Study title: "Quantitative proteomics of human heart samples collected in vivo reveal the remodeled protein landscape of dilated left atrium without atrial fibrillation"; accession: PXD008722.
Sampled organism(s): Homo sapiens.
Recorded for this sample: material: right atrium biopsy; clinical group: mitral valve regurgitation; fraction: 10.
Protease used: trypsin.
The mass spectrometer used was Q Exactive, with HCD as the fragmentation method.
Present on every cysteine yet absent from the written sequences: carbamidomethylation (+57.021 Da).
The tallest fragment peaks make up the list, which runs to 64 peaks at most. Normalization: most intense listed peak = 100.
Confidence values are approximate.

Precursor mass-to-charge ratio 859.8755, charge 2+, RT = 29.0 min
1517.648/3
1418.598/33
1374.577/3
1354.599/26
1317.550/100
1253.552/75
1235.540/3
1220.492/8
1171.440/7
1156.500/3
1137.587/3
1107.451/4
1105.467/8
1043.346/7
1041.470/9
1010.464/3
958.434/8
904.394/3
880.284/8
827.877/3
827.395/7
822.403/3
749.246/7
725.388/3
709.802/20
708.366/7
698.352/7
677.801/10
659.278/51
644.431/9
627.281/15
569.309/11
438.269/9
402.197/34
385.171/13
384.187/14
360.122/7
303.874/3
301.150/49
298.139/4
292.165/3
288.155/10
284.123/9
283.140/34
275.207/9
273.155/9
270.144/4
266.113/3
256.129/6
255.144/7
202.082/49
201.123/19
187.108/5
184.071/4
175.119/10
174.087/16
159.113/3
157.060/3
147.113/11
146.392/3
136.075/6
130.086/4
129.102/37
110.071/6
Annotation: 147.113 y1 +K | 275.207 y2 +K | 438.269 y3 +Y | 569.309 y4 +M | 698.352 y5 +E | 827.395 y6 +E | 958.434 y7 +M | 1105.467 y8 +M[Oxidation] | 1220.492 y9 +D | 1317.550 y10 +P | 659.278 y10++ | 1418.598 y11 +T | 709.802 y11++ | 202.082 b2 +NS | 301.150 b3 +V | 402.197 b4 +T | 129.102 y1-H2O | 130.086 y1-NH3 | 1041.470 y8-CH4SO | 1156.500 y9-CH4SO | 1253.552 y10-CH4SO | 627.281 y10-CH4SO++ | 1354.599 y11-CH4SO | 677.801 y11-CH4SO++ | 184.071 b2-H2O | 283.140 b3-H2O | 284.123 b3-NH3 | 384.187 b4-H2O | 385.171 b4-NH3 | 174.087 a2 | 273.155 a3 | 827.877 parent-CH4SO++ | 159.113 internal SV-CO | 187.108 internal SV | 201.123 internal VT | 270.144 internal SVT-H2O | 288.155 internal SVT | 292.165 internal YK | 360.122 internal PDM[Oxidation] | 749.246 internal PDM[Oxidation]MEE | 136.075 imm. Y
Proposed peptides:
1. NSVTPDM[Oxidation]MEEMYKK, probability 0.95
Elemental formula: C71H115N17O26S3; Precursor mass error: +0.2 ppm; Intensity explained: 87%; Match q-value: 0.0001; Protein match: Large ribosomal subunit protein uL18 (RPL5, P46777); Protein positions: 229-242; Neutral mass: 1717.736 Da; Residues whose order the peaks leave open: N1-S2